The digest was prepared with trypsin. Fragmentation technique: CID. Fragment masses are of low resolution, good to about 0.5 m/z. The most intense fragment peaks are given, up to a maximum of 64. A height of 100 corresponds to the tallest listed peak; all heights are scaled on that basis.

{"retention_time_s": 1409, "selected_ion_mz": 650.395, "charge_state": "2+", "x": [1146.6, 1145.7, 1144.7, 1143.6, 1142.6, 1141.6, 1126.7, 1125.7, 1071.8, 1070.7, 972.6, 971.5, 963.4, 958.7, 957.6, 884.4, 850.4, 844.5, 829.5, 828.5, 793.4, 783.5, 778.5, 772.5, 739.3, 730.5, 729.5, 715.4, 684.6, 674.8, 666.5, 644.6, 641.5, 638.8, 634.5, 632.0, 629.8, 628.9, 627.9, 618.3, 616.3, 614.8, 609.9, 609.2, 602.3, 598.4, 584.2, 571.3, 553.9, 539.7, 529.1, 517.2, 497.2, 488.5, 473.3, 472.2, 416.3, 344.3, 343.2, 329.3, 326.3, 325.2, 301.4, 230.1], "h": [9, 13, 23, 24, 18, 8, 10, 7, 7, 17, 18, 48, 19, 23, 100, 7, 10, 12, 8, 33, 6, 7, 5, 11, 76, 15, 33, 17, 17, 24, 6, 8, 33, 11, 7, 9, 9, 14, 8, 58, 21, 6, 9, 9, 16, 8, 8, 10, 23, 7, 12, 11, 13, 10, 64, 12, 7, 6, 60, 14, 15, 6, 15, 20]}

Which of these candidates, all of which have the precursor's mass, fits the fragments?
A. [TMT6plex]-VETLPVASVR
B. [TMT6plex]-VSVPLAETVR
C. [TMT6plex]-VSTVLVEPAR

Answer: C

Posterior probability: 0.99
Ions assigned: 343.2 y3, 472.2 y4, 571.3 y5, 783.5 y7, 884.4 y8, 971.5 y9, 329.3 b1, 416.3 b2, 517.2 b3, 616.3 b4, 729.5 b5, 828.5 b6, 957.6 b7, 1125.7 b9, 325.2 y3-H2O, 666.5 y6-H2O, 598.4 b4-H2O, 301.4 a1, 641.5 parent-H2O^2+, 730.5 b5 13C, 829.5 b6 13C, 958.7 b7 13C, 972.6 y9 13C